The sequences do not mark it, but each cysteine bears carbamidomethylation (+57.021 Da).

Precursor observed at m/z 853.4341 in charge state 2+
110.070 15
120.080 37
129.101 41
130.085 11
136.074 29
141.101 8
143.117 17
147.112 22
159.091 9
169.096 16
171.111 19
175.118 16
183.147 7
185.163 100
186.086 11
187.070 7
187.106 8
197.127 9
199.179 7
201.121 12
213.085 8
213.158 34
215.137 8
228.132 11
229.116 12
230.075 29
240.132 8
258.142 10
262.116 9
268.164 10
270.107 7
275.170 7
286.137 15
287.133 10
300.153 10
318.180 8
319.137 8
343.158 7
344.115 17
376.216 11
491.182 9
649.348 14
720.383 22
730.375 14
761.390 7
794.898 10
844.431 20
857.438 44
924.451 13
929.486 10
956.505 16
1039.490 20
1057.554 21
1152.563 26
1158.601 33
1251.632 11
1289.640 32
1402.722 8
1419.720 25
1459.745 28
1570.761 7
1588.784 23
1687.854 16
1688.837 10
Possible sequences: {"QGTPAVIDYLVDQMR": "almost certain, 99%"}
Mods: none; Elemental formula: C74H120N20O24S; Monoisotopic mass: 1704.8505 Da; Precursor mass error: +1.8 ppm; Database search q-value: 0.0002; Measured neutral mass: 1704.854 Da; Order not shown by the fragments: Q1-G2, P4-A5, L10-M14
Assignments: y1 at 175.118, y6 at 761.390, y7 at 924.451, y8 at 1039.490, y9 at 1152.563, y10 at 1251.632, y12 at 1419.720, b2 at 186.086, b3 at 287.133, b3-NH3 at 270.107, Y immonium at 136.074
Probably co-isolated: VINDNFGIVEGLMTTVHATTATQK [z=3] - y1 at 147.112, b2 at 213.158, y2 at 275.170, y3 at 376.216, y6 at 649.348, y7 at 720.383, y8 at 857.438, y9 at 956.505, y10 at 1057.554, y11 at 1158.601, y12 at 1289.640, y13 at 1402.722, y14 at 1459.745, y15 at 1588.784, y16 at 1687.854

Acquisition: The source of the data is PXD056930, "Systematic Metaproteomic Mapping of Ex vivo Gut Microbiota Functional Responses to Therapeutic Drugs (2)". Recorded for this sample: organism: human gut metagenome; material: feces (ex vivo cultured gut microbiota). Peptides were generated by digestion with trypsin. Precursors were fragmented using HCD; instrument: Orbitrap Exploris 480.